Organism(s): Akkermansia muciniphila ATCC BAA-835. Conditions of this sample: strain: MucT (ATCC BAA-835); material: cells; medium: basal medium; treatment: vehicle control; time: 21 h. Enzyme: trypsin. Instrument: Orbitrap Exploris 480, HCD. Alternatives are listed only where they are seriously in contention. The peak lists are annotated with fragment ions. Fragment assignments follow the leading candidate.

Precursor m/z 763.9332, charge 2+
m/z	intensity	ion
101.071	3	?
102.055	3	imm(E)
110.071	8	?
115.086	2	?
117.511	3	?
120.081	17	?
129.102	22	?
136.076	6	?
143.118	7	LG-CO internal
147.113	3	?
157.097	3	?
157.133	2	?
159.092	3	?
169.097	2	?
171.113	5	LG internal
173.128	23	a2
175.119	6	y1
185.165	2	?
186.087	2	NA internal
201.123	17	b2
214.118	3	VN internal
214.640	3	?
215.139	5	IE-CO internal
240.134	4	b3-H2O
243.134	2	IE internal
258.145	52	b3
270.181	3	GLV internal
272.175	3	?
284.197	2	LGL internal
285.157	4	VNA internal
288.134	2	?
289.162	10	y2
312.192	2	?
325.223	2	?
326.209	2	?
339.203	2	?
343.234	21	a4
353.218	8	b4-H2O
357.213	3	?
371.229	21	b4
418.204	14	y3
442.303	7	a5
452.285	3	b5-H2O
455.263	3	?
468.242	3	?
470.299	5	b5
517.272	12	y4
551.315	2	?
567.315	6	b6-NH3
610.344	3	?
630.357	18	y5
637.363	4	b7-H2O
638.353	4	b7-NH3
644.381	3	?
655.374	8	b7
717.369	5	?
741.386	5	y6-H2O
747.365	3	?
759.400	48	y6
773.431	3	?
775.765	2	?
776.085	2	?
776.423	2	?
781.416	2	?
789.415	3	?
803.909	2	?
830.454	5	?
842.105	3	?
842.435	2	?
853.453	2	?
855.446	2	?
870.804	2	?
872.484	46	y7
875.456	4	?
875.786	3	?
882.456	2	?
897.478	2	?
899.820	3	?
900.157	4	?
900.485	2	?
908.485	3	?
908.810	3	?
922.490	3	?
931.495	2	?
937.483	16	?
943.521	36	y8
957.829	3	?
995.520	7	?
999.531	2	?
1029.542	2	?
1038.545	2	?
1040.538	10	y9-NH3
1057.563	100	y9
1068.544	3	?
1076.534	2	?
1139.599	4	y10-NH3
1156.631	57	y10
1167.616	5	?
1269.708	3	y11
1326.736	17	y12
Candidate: SLGLVNAIELVENR
Estimated confidence: confident
Alternatives: nothing close
Mods: none | Molecular formula: C66H115N19O22 | Monoisotopic mass: 1525.8464 Da | Mass error: +3.6 ppm | Matched intensity: 73% | Bonds covered: 12 of 13 | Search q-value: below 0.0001 | Protein match: Adenosylmethionine-8-amino-7-oxononanoate aminotransferase (bioA, B2UNW1) | Protein positions: 373-386 | Order not shown by the fragments: S1-L2